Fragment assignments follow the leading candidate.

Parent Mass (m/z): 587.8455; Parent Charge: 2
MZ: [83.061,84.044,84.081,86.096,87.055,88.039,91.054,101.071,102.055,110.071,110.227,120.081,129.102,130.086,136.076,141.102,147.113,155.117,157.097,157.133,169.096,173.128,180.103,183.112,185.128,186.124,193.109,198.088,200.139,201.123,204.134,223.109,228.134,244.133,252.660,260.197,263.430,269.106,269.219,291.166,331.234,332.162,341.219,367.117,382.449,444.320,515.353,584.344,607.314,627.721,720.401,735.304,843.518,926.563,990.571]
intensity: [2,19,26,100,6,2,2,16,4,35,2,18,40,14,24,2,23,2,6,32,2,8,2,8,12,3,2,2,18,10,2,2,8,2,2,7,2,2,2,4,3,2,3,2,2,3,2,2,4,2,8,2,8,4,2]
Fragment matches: L/I immonium 86.096, y1-H2O 129.102, a2 157.133, K-NH3 immonium 84.081, y1 147.113, y1-NH3 130.086, b2 185.128, y8 843.518, y2 260.197, N immonium 87.055, y9-CH4SO 926.563, y4 444.320, y3 331.234, y9 990.571, b3 332.162, y5 515.353
Best match: AIM[Oxidation]TNLALALK
Estimated confidence: almost certain
Modifications: oxidation on M3
Precursor error: -2.3 ppm
Explained intensity: 54%
Cleavages seen: 7 of 10
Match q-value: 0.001
Organism: Helicobacter pylori
Measured neutral mass: 1173.676 Da

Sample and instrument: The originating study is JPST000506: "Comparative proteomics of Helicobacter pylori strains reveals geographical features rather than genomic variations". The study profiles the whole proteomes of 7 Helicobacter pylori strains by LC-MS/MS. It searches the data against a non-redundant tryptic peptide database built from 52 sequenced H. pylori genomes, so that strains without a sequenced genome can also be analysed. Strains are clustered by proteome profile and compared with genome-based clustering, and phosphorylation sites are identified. Sample conditions: organism: Helicobacter pylori. The peptides come from proteins digested with trypsin.